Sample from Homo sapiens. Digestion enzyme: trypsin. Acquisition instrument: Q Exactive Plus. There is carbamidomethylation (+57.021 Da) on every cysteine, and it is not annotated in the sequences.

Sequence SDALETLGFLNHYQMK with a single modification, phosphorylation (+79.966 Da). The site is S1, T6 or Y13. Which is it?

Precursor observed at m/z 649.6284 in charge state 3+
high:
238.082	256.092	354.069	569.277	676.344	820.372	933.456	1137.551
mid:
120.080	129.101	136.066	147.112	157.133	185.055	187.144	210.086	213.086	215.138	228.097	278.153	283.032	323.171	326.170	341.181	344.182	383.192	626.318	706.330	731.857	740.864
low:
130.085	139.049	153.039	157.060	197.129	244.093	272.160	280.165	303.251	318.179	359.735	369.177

The modification sits at S1, so the peptide is S[Phospho]DALETLGFLNHYQMK. With the modification on S1 there is a fit to b3 at 354.069, y11++ at 676.344 and y12++ at 740.864; with it on T6 there is not. A modification at S1 accounts for y4 at 569.277, y11++ at 676.344 and y9 at 1137.551, whereas one at Y13 does not.

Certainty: 99%
Assignments:
120.080 → immonium F
129.101 → y1-H2O
130.085 → y1-NH3
147.112 → y1
185.055 → b2-H3PO4
187.144 → int TL-CO
197.129 → int TL-H2O
215.138 → int TL
256.092 → b3-H3PO4
272.160 → int TLG
278.153 → y2
283.032 → b2
318.179 → int LGF
326.170 → int LET-H2O
344.182 → int LET
354.069 → b3
369.177 → b4-H3PO4
569.277 → y4
676.344 → y11++
706.330 → y5
731.857 → y12-H2O++
740.864 → y12++
820.372 → y6
933.456 → y7
1137.551 → y9